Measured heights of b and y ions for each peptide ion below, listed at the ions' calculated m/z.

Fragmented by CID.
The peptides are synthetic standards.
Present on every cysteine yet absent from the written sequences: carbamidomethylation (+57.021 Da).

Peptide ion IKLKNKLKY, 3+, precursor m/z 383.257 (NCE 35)
182.081|500 <y1>, 242.186|1200 <b2>, 276.181|200 <y4++>, 299.208|500 <b5++>
310.176|500 <y2>, 333.203|600 <y5++>, 355.270|1000 <b3>, 363.255|2100 <b6++>
397.250|300 <y6++>, 419.797|200 <b7++>, 423.260|500 <y3>, 453.792|10000 <y7++>
483.365|200 <b4>, 483.845|3501 <b8++>, 517.840|9502 <y8++>, 551.355|300 <y4>
597.408|200 <b5>, 665.398|500 <y5>, 725.503|400 <b6>, 838.587|100 <b7>

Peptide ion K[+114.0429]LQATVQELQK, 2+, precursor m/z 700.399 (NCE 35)
275.171|400 <y2>, 328.690|900 <b5++>, 356.229|4199 <b2>, 388.255|1200 <y3>
484.288|3999 <b3>, 506.775|100 <b8++>, 517.298|2000 <y4>, 555.325|2600 <b4>
563.317|200 <b9++>, 627.346|600 <b10++>, 645.357|3000 <y5>, 656.373|1600 <b5>
744.425|3401 <y6>, 755.441|2100 <b6>, 845.473|5298 <y7>, 883.500|1100 <b7>
916.510|7998 <y8>, 1012.542|1200 <b8>, 1044.568|10000 <y9>, 1125.626|1400 <b9>
1157.652|800 <y10>, 1253.685|1300 <b10>

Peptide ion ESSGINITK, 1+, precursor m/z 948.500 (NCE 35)
361.245|2188 <y3>, 474.219|1250 <b5>, 475.287|10000 <y4>, 588.262|4688 <b6>
645.393|3750 <y6>, 701.346|5938 <b7>, 732.425|7031 <y7>, 802.394|3594 <b8>
819.457|8438 <y8>

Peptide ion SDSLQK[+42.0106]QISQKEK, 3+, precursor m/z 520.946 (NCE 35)
203.066|1200 <b2>, 290.098|300 <b3>, 310.174|300 <y5++>, 366.716|300 <y6++>
403.182|100 <b4>, 430.745|300 <y7++>, 515.264|800 <b9++>, 515.798|400 <y8++>
579.828|5000 <y9++>, 619.341|400 <y5>, 636.370|2000 <y10++>, 679.886|10000 <y11++>
707.862|100 <b12++>, 732.425|200 <y6>, 737.399|600 <y12++>

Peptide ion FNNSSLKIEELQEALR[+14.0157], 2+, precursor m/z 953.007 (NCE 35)
373.256|700 <y3>, 376.162|100 <b3>, 463.194|300 <b4>, 502.298|400 <y4>
550.226|100 <b5>, 581.791|100 <b10++>, 621.856|300 <y10++>, 630.357|1100 <y5>
663.310|300 <b6>, 678.398|100 <y11++>, 721.914|100 <y12++>, 743.441|2100 <y6>
765.430|700 <y13++>, 766.883|200 <b13++>, 791.405|500 <b7>, 802.402|200 <b14++>
822.452|1500 <y14++>, 872.484|2800 <y7>, 879.473|700 <y15++>, 904.489|2300 <b8>
1001.526|8198 <y8>, 1033.531|1000 <b9>, 1114.610|10000 <y9>, 1162.574|800 <b10>
1242.705|5898 <y10>, 1275.658|500 <b11>, 1355.789|1700 <y11>, 1403.717|200 <b12>
1442.821|1400 <y12>, 1529.853|400 <y13>, 1532.759|400 <b13>, 1603.796|200 <b14>
1643.896|200 <y14>, 1716.880|500 <b15>